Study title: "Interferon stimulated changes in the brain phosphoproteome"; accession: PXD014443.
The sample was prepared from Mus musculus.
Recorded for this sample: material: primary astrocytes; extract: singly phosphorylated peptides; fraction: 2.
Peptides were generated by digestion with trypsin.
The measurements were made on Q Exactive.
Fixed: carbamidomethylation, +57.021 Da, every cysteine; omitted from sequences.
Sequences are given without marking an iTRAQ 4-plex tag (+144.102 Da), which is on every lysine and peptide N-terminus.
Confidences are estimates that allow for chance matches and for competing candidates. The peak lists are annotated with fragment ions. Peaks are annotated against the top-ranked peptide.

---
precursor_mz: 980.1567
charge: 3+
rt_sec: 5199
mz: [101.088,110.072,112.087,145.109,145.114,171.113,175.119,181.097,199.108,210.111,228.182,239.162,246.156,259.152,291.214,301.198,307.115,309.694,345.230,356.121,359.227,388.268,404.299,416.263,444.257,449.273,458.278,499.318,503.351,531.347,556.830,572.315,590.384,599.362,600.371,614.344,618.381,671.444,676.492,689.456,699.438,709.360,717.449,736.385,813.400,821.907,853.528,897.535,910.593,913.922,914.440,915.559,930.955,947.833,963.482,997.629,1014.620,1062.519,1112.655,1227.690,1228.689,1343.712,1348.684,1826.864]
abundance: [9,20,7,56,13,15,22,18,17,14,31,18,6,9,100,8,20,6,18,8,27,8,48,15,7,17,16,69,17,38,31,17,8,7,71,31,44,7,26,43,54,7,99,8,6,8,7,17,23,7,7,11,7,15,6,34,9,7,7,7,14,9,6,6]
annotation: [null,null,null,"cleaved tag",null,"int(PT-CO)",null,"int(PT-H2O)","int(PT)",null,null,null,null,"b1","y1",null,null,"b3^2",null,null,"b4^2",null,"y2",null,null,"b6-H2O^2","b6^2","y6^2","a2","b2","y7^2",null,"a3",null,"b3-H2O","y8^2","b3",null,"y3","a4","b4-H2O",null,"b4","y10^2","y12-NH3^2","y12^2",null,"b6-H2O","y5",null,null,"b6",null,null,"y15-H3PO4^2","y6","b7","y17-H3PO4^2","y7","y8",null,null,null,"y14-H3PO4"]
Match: NKSVPTVDS(ph)GNEDDDSSFKIK
Assignment confidence: confident, 98%
Chemical formula: C111[13C]12H201N30[15N]4O46P | Calculated mass: 2937.4456 Da | Bond coverage: 15 of 20 | Taxon: Mus musculus